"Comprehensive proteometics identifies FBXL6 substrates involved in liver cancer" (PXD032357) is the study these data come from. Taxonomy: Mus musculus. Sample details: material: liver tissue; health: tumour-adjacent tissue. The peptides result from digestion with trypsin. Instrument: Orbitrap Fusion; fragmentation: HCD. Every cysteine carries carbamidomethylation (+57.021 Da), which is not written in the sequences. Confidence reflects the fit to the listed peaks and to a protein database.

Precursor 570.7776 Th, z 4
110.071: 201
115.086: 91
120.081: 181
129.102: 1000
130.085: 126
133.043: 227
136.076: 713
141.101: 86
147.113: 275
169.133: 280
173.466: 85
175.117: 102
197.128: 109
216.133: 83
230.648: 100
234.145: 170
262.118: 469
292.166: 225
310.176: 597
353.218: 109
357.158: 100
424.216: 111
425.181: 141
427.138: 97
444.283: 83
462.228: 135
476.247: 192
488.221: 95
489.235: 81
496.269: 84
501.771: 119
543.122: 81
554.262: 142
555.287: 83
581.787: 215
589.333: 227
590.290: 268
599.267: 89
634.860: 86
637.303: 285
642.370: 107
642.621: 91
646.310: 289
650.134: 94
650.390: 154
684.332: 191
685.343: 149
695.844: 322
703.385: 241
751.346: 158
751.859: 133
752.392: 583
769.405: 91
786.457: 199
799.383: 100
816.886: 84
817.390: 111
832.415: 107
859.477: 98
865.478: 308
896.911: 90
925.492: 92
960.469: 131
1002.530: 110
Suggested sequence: YKPVCNQVECHLYLNQSK
Estimated probability: 0.99
Alternative assignments: n/a
Calculated mass: 2279.0827 Da
Precursor mass error: -0.6 ppm
Explained intensity: 51%
Cleavages seen: 13 of 17
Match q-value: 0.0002
Neutral mass: 2279.081 Da
Marked peaks:
H immonium	110.07
y1-H2O	129.10
y1-NH3	130.09
C(cam) immonium	133.04
Y immonium	136.08
y1	147.11
y2-H2O	216.13
y2	234.15
b2	292.17
internal PVC	357.16
internal ECH	427.14
y4	476.25
y8(2+)	501.77
y9(2+)	581.79
y5	589.33
y10-H2O(2+)	637.30
y10(2+)	646.31
y11(2+)	695.84
y6	752.39
y13(2+)	816.89
y13(2+) isotope	817.39
y7	865.48
y14(2+)	896.91
y8	1002.53